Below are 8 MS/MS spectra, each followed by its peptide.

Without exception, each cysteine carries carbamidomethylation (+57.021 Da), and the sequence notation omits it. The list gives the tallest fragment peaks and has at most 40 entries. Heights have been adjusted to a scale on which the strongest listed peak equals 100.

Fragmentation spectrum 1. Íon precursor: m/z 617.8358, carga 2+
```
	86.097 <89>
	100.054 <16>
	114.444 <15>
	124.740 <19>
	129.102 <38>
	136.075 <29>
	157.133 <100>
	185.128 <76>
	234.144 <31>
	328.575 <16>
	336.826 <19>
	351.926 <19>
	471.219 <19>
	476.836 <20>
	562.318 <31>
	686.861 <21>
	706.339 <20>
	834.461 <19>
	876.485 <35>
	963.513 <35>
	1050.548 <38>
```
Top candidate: ALSSGSAVTNISK
ID confidence: 90%
Annotation: 86.097 = imm L/I, 129.102 = y1-H2O, 157.133 = a2, 185.128 = b2, 234.144 = y2, 562.318 = y5, 876.485 = y9, 963.513 = y10, 1050.548 = y11

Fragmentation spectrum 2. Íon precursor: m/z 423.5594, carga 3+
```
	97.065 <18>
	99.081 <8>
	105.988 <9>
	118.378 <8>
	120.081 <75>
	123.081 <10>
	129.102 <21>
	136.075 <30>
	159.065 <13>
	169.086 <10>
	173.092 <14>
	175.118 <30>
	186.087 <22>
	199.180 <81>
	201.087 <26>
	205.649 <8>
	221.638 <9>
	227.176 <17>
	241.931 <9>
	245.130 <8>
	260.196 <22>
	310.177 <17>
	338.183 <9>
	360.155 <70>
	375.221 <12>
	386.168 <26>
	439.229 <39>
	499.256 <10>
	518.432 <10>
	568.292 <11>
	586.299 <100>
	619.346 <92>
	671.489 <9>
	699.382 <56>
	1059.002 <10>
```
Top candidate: AEGQIALFTYR
ID confidence: 99%
Annotation: 120.081 = imm F, 136.075 = imm Y, 173.092 = a2, 175.118 = y1, 186.087 = internal GQ, 201.087 = b2, 338.183 = y2, 386.168 = b4, 439.229 = y3, 499.256 = b5, 568.292 = y4-H2O, 586.299 = y4, 699.382 = y5

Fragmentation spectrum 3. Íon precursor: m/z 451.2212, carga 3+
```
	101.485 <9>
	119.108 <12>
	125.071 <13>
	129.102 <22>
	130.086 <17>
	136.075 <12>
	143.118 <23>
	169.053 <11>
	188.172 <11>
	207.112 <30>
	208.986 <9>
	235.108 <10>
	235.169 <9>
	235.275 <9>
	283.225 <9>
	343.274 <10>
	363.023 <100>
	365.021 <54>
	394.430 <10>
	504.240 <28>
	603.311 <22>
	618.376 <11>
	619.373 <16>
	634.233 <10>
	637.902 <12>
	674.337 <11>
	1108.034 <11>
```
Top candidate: SFSDGLAAVENGGK
ID confidence: 90%
Annotation: 129.102 = y1-H2O, 130.086 = y1-NH3, 207.112 = a2, 235.108 = b2, 504.240 = y5, 603.311 = y6, 674.337 = y7

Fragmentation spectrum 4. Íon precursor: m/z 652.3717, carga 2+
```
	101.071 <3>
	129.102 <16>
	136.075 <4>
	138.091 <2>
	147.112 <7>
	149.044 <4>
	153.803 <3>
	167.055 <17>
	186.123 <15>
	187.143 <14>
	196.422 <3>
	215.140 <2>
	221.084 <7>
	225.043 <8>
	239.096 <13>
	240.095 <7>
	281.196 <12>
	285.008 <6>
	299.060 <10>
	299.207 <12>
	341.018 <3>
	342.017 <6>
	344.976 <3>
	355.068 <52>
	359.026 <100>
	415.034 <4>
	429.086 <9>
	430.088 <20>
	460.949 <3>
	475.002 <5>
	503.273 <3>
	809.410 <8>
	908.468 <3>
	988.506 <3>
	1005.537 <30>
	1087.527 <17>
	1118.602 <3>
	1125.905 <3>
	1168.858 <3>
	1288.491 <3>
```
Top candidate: GKLPVSINNSFK
ID confidence: 90%
Annotation: 129.102 = y1-H2O, 147.112 = y1, 186.123 = b2, 281.196 = b3-H2O, 299.207 = b3, 503.273 = y9(2+), 809.410 = y7, 908.468 = y8, 988.506 = y9-NH3, 1005.537 = y9, 1118.602 = y10

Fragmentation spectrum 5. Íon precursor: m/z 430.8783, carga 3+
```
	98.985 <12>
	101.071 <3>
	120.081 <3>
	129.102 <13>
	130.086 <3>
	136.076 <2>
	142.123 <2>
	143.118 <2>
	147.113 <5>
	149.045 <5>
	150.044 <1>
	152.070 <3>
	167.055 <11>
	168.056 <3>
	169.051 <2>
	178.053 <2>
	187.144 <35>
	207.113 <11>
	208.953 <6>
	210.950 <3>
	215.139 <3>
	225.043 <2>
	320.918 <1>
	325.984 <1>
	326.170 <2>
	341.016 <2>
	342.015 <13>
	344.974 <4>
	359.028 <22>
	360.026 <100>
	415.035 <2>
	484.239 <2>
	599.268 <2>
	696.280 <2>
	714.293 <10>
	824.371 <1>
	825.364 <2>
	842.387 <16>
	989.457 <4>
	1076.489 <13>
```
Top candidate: TIWGDHDRYK
ID confidence: 90%
Annotation: 129.102 = y1-H2O, 130.086 = y1-NH3, 136.076 = imm Y, 147.113 = y1, 187.144 = a2, 215.139 = b2, 825.364 = b7, 1076.489 = y8

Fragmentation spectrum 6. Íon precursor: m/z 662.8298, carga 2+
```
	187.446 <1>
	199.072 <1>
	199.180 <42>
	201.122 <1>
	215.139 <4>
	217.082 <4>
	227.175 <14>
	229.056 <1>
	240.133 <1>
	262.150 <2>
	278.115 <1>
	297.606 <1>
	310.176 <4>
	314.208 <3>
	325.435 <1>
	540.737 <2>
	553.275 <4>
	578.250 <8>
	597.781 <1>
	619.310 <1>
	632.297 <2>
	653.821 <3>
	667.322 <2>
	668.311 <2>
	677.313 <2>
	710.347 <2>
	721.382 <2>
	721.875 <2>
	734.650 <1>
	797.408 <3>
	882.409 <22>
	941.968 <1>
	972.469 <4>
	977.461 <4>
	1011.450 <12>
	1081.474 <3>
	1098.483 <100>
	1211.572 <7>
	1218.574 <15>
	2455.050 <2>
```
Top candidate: LLSESQNGWYK
ID confidence: 99%
Annotation: 199.072 = internal SE-H2O, 199.180 = a2, 201.122 = internal LS, 217.082 = internal SE, 227.175 = b2, 310.176 = y2, 314.208 = b3, 540.737 = y9-H2O(2+), 553.275 = y4, 597.781 = y10-NH3(2+), 653.821 = p-H2O(2+), 667.322 = y5, 882.409 = y7, 1011.450 = y8, 1098.483 = y9, 1211.572 = y10

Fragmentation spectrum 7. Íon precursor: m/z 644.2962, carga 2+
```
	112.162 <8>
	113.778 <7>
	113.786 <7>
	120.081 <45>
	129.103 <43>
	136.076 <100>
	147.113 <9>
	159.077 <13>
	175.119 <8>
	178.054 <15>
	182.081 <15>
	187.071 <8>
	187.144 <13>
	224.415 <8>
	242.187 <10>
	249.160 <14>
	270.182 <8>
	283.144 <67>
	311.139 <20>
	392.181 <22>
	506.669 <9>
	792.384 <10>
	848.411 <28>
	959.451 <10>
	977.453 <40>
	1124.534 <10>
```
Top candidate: YFENTEDITR
ID confidence: 90%
Annotation: 120.081 = imm F, 136.076 = imm Y, 175.119 = y1, 283.144 = a2, 311.139 = b2, 848.411 = y7, 959.451 = y8-H2O, 977.453 = y8

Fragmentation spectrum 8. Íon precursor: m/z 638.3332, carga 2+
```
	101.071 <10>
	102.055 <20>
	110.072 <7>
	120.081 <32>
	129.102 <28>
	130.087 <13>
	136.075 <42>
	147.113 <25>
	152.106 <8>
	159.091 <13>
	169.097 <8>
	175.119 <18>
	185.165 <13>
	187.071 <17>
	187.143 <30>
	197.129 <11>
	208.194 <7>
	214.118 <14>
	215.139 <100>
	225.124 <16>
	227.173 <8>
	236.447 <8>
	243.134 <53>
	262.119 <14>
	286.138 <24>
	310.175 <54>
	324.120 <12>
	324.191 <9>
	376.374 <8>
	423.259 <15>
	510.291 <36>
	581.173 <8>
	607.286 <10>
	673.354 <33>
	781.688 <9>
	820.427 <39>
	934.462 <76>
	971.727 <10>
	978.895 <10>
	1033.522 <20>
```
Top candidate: ELVNFYSIYK
ID confidence: 99%
Annotation: 102.055 = a1, 120.081 = imm F, 129.102 = y1-H2O, 130.087 = y1-NH3, 136.075 = imm Y, 147.113 = y1, 214.118 = internal VN, 215.139 = a2, 225.124 = b2-H2O, 243.134 = b2, 262.119 = internal NF, 310.175 = y2, 324.191 = b3-H2O, 423.259 = y3, 510.291 = y4, 673.354 = y5, 820.427 = y6, 934.462 = y7, 1033.522 = y8

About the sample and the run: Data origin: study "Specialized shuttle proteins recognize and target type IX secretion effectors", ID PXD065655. The sample derives from Flavobacterium johnsoniae. Digest: trypsin. The mass spectrometer was Q Exactive Plus. Fragment peaks have been charge-reduced to 1+ wherever their charge could be determined.